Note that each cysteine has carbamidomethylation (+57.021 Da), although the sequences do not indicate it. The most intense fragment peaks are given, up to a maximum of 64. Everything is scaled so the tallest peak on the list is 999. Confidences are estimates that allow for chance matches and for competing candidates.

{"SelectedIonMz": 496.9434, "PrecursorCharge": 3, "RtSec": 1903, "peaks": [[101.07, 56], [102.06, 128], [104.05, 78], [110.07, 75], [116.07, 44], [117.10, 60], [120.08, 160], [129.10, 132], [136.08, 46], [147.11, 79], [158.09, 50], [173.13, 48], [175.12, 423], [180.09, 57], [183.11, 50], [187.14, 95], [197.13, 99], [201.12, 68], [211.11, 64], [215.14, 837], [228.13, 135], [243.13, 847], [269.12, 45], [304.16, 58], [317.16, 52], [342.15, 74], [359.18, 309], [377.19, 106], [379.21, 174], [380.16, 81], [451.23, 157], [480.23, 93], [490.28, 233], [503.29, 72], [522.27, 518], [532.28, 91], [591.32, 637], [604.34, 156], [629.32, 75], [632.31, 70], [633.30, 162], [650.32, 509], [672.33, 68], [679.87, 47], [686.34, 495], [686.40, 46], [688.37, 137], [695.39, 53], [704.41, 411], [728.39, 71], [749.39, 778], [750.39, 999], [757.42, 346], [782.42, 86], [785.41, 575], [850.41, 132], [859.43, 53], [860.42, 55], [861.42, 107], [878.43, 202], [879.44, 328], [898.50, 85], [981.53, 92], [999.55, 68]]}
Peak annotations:
- imm. E, 102.06
- y1-NH3, 158.09
- y1, 175.12
- a2, 187.14
- b2-H2O, 197.13
- b2, 215.14
- y2-H2O, 359.18
- y2, 377.19
- y3, 490.28
- y4, 591.32
- b5, 629.32
- b6, 686.34
- y5-H2O, 686.40
- y11 2+, 688.37
- y5, 704.41
- a7, 757.42
- b7, 785.41
- b8, 898.50
- b9-H2O, 981.53
- b9, 999.55
Matches:
* ITREEGVLTLW(ox)R (90%)
Modifications: oxidation on W11 | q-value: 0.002 | Species: Homo sapiens

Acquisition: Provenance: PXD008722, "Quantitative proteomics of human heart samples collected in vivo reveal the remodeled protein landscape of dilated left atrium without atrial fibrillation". In terms of species, the sample is from Homo sapiens. Cleavage enzyme: trypsin. Spectra from Q Exactive, fragmentation method HCD.